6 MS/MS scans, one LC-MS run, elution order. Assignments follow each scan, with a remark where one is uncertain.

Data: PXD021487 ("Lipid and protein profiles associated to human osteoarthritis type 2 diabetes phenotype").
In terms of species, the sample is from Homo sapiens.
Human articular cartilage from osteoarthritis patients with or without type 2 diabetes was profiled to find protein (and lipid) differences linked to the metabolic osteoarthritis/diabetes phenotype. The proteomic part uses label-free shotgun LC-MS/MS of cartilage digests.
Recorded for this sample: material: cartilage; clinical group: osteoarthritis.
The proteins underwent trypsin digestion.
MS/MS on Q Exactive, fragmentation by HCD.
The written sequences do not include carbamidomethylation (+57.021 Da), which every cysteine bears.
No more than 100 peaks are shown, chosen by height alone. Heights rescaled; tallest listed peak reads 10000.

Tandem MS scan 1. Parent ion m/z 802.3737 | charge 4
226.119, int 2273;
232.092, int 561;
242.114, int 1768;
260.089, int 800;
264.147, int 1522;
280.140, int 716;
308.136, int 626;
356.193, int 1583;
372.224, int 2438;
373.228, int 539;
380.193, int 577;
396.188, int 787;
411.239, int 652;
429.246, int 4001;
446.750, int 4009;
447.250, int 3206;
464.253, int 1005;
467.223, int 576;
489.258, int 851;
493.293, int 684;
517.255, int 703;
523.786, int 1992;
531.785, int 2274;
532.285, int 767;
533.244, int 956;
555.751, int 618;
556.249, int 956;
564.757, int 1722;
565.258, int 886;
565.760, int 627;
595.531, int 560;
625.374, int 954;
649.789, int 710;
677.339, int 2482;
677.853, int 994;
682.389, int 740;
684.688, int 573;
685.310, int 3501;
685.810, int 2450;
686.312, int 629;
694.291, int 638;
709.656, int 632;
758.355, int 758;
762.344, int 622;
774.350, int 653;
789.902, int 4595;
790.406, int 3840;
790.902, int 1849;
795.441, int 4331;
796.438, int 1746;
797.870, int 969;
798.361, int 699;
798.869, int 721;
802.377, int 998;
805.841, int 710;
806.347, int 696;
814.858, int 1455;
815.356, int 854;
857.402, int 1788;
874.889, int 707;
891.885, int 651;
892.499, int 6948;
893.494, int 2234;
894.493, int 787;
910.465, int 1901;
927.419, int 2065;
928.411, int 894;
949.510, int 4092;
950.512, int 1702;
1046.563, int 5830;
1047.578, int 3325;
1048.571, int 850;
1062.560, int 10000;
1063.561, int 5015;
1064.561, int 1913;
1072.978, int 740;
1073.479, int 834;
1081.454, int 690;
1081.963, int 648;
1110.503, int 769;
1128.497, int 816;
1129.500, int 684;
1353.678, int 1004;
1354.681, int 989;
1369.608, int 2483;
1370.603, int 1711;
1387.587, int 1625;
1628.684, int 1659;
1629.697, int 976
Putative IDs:
1. DGSP(ox)GGKGDRGENGSP(ox)GAPGAPGHP(ox)GPP(ox)GPVGPAGK [very weak]
2. DGSP(ox)GGKGDRGENGSP(ox)GAPGAP(ox)GHPGPP(ox)GPVGPAGK [very weak]
The doubt is over which residue is modified.
Ion assignments, assuming the first: 226.119 is internal GAP, 232.092 is a(3), 242.114 is internal P(ox)GA, 260.089 is b(3), 308.136 is b(7)^2+, 356.193 is internal P(ox)GGK, 372.224 is y(4), 373.228 is y(4) 13C, 380.193 is internal PGAPG, 396.188 is internal P(ox)GAPG, 429.246 is y(5), 446.750 is y(10)^2+, 447.250 is y(10)^2+ 13C, 464.253 is internal PP(ox)GPV, 467.223 is internal P(ox)GAPGA, 517.255 is internal PGAPGH, 531.785 is y(12)^2+, 532.285 is y(12)^2+ 13C, 556.249 is b(12)-H2O^2+, 625.374 is y(7), 677.339 is y(15)^2+, 682.389 is y(8), 694.291 is b(15)^2+, 789.902 is y(18)^2+, 790.406 is y(18)^2+ 13C, 790.902 is y(18)^2+ 13C2, 795.441 is y(9), 796.438 is y(9) 13C, 797.870 is precursor-H2O^4+, 802.377 is precursor^4+, 805.841 is b(18)-H2O^2+, 806.347 is b(18)-H2O^2+ 13C, 814.858 is b(18)^2+, 815.356 is b(18)^2+ 13C, 891.885 is b(20)^2+, 892.499 is y(10), 910.465 is y(21)^2+, 927.419 is b(21)^2+, 949.510 is y(11), 950.512 is y(11) 13C, 1062.560 is y(12), 1063.561 is y(12) 13C, 1064.561 is y(12) 13C2, 1072.978 is b(24)^2+, 1073.479 is b(24)^2+ 13C, 1353.678 is y(15), 1354.681 is y(15) 13C, 1387.587 is b(15), 1628.684 is b(18), 1629.697 is b(18) 13C

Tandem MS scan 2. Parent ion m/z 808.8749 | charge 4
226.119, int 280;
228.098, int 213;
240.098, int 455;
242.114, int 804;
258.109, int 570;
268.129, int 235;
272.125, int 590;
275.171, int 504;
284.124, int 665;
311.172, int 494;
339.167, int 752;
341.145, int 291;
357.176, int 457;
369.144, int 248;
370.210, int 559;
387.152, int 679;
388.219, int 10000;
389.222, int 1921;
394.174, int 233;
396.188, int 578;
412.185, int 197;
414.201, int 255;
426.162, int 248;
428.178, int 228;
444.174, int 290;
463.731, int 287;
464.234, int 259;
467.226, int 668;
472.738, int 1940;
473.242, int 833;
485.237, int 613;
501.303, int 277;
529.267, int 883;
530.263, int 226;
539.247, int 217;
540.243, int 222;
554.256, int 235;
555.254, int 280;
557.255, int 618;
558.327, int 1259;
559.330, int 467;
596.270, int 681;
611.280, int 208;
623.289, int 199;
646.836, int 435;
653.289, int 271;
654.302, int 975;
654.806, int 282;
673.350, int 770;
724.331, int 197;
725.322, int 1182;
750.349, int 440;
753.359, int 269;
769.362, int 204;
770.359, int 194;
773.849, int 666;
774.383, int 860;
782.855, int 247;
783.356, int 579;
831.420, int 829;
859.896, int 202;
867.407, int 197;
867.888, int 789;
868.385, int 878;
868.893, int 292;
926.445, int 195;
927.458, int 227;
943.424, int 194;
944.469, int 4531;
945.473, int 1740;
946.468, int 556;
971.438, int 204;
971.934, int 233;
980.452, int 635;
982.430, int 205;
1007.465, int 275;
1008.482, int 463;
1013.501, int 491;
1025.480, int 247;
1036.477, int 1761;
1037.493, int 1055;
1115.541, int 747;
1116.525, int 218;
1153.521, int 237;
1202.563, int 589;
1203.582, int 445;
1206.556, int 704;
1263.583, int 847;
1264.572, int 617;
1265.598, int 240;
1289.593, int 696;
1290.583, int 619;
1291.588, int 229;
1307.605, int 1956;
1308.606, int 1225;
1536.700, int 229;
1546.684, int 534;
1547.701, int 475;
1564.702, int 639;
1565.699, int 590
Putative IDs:
1. GPEGAQGPRGEP(ox)GTP(ox)GSP(ox)GPAGASGNP(ox)GTDGIP(ox)GAK [moderate]
Ion assignments: 226.119 is internal GPA, 228.098 is internal NP(ox), 240.098 is internal EGA-H2O, 242.114 is internal P(ox)GA, 258.109 is internal EGA, 268.129 is internal P(ox)GP, 272.125 is internal P(ox)GT, 275.171 is y(3), 284.124 is b(3), 339.167 is internal P(ox)GPA, 341.145 is b(4), 370.210 is y(4)-H2O, 387.152 is internal P(ox)GTD, 388.219 is y(4), 389.222 is y(4) 13C, 394.174 is b(5)-H2O, 396.188 is internal P(ox)GPAG, 412.185 is b(5), 428.178 is internal P(ox)GSP(ox)G, 444.174 is internal P(ox)GTDG, 463.731 is y(10)-H2O^2+, 464.234 is y(10)-H2O^2+ 13C, 467.226 is internal P(ox)GPAGA, 472.738 is y(10)^2+, 473.242 is y(10)^2+ 13C, 501.303 is y(5), 540.243 is b(6), 557.255 is internal P(ox)GTDGI, 558.327 is y(6), 559.330 is y(6) 13C, 654.302 is b(14)^2+, 654.806 is b(14)^2+ 13C, 673.350 is y(7), 769.362 is y(18)-H2O^2+, 770.359 is y(34)^4+, 773.849 is b(17)-H2O^2+, 782.855 is b(17)^2+, 831.420 is y(9), 867.888 is b(19)^2+, 868.385 is b(19)^2+ 13C, 868.893 is b(19)^2+ 13C2, 926.445 is y(10)-H2O, 943.424 is b(21)-NH3^2+, 944.469 is y(10), 945.473 is y(10) 13C, 971.438 is b(22)-H2O^2+, 971.934 is b(22)-H2O^2+ 13C, 980.452 is b(22)^2+, 1008.482 is a(11), 1036.477 is b(11), 1115.541 is y(12), 1202.563 is y(13), 1206.556 is b(13), 1289.593 is b(14)-H2O, 1307.605 is b(14), 1308.606 is b(14) 13C, 1536.700 is a(17), 1546.684 is b(17)-H2O, 1564.702 is b(17), 1565.699 is b(17) 13C

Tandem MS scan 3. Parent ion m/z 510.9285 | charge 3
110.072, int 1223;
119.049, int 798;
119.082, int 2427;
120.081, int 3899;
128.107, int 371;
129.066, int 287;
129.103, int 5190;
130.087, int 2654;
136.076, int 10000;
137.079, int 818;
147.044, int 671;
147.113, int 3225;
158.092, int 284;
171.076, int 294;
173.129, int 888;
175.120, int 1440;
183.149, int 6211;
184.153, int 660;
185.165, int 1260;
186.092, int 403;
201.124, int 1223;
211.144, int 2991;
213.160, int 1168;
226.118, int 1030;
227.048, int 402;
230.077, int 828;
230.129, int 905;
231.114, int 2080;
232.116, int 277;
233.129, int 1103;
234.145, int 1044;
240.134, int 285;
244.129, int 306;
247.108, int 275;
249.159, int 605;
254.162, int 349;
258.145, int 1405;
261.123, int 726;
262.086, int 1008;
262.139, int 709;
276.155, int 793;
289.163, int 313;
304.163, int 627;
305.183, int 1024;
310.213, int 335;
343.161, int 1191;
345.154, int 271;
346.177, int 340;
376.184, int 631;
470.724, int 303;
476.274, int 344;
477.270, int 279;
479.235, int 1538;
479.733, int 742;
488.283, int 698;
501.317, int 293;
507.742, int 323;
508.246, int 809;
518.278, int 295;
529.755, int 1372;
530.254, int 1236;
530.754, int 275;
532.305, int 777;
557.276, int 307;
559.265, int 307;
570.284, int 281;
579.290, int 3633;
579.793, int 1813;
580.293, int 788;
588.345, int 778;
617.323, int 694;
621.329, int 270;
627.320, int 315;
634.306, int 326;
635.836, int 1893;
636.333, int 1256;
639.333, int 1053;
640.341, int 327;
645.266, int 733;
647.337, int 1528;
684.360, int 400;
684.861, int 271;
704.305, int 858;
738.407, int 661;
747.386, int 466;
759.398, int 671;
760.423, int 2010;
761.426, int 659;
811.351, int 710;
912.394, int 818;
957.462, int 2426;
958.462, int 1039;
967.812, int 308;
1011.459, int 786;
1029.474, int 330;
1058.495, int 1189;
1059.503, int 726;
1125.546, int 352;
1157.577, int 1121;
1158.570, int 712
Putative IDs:
1. YPIVTPRPACGGDK [very strong]
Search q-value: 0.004
Ion assignments: 129.103 is y(1)-H2O, 130.087 is y(1)-NH3, 136.076 is imm Y, 137.079 is imm Y 13C, 147.113 is y(1), 230.077 is internal GGD, 233.129 is a(2), 244.129 is y(2)-H2O, 261.123 is b(2), 262.139 is y(2), 310.213 is internal PIV, 376.184 is y(4), 470.724 is y(9)-NH3^2+, 479.235 is y(9)^2+, 479.733 is y(9)^2+ 13C, 529.755 is y(10)^2+, 530.254 is y(10)^2+ 13C, 530.754 is y(10)^2+ 13C2, 570.284 is y(11)-H2O^2+, 579.290 is y(11)^2+, 579.793 is y(11)^2+ 13C, 580.293 is y(11)^2+ 13C2, 627.320 is y(12)-NH3^2+, 635.836 is y(12)^2+, 636.333 is y(12)^2+ 13C, 684.360 is y(13)^2+, 684.861 is y(13)^2+ 13C, 704.305 is y(7), 957.462 is y(9), 958.462 is y(9) 13C, 1058.495 is y(10), 1059.503 is y(10) 13C, 1157.577 is y(11), 1158.570 is y(11) 13C

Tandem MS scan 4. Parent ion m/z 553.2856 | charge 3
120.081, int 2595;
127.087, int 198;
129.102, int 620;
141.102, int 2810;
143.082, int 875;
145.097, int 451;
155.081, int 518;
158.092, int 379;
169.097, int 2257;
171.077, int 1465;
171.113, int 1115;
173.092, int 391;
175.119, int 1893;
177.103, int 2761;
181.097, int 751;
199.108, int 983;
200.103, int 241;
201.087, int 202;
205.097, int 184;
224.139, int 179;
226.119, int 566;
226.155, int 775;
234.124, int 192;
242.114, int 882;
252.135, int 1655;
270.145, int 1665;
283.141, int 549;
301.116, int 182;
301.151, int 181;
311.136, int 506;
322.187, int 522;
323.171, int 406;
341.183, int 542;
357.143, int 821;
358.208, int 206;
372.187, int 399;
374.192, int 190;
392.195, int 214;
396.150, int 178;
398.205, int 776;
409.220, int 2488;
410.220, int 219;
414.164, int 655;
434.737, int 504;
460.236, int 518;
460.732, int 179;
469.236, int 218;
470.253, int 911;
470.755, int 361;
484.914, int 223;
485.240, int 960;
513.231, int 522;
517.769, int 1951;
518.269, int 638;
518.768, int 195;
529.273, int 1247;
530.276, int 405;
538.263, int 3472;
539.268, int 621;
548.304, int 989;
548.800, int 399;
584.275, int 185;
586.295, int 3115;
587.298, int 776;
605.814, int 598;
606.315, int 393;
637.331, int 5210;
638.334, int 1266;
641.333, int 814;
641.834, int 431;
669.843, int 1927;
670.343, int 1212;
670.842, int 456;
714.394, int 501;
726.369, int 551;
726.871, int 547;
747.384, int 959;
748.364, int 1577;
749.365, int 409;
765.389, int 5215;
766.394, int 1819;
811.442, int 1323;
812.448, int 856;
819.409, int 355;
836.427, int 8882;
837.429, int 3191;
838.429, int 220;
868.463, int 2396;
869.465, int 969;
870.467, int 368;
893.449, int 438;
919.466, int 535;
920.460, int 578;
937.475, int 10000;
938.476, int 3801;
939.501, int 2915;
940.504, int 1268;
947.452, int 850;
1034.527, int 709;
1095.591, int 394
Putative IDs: unknown

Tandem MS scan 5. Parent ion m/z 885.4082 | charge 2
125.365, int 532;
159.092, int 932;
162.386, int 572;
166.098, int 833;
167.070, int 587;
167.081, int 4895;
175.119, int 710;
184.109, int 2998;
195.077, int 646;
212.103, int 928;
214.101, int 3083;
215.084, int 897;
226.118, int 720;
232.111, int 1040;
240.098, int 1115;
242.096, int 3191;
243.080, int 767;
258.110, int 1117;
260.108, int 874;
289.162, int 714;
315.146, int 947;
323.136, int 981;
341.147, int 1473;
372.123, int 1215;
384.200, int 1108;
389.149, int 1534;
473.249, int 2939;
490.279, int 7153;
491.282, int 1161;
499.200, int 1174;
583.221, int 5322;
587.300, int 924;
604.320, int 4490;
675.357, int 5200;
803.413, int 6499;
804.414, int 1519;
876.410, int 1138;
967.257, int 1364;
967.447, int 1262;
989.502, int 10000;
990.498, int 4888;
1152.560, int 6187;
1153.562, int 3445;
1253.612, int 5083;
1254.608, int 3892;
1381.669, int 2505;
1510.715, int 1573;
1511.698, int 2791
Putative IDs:
1. QMEQTYWQANPFRA [very strong]
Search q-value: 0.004
Ion assignments: 159.092 is imm W, 184.109 is internal NP-CO, 212.103 is internal NP, 232.111 is a(2), 240.098 is internal EQ-H2O, 242.096 is b(2)-H2O, 243.080 is b(2)-NH3, 258.110 is internal EQ, 260.108 is b(2), 315.146 is internal WQ, 372.123 is b(3)-NH3, 389.149 is b(3), 473.249 is y(4)-NH3, 490.279 is y(4), 491.282 is y(4) 13C, 499.200 is b(4)-H2O, 587.300 is y(5)-NH3, 604.320 is y(5), 675.357 is y(6), 803.413 is y(7), 804.414 is y(7) 13C, 876.410 is precursor-H2O^2+, 989.502 is y(8), 990.498 is y(8) 13C, 1152.560 is y(9), 1153.562 is y(9) 13C, 1253.612 is y(10), 1254.608 is y(10) 13C, 1381.669 is y(11), 1510.715 is y(12)

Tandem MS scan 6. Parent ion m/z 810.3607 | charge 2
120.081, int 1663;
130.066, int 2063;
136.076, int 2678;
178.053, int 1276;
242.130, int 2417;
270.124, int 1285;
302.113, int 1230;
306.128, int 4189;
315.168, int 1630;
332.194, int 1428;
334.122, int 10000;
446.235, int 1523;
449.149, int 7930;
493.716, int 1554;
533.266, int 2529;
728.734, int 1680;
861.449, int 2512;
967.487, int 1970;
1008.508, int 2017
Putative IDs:
1. M(ox)WDYFSQLSNNAK [strong]
2. MW(ox)DYFSQLSNNAK [very weak]
The doubt is over which residue is modified.
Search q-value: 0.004
Ion assignments, assuming the first: 120.081 is imm F, 136.076 is imm Y, 270.124 is b(2)-CH4SO, 302.113 is internal WD, 306.128 is a(2), 315.168 is y(3)-NH3, 332.194 is y(3), 334.122 is b(2), 446.235 is y(4), 449.149 is b(3), 533.266 is y(5), 861.449 is y(8), 1008.508 is y(9)